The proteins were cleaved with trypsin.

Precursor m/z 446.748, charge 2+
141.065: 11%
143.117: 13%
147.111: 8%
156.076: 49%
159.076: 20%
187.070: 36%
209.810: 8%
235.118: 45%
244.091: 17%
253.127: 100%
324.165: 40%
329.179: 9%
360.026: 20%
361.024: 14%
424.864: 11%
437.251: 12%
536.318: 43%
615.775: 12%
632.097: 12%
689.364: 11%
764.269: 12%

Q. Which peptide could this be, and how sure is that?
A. GEGIVIAPH [0.99]

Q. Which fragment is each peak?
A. 156.076 (y1), 159.076 (a2), 187.070 (b2), 235.118 (y2-H2O), 244.091 (b3), 253.127 (y2), 324.165 (y3), 437.251 (y4), 536.318 (y5)

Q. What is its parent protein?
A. Cleavage and polyadenylation specificity factor subunit 2 (CPSF100, Q9LKF9), residues 141 to 149; it is shared, with other genes numbering 3.

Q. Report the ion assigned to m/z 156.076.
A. It is y1 at m/z 156.076: the last residue (H), charge 1+.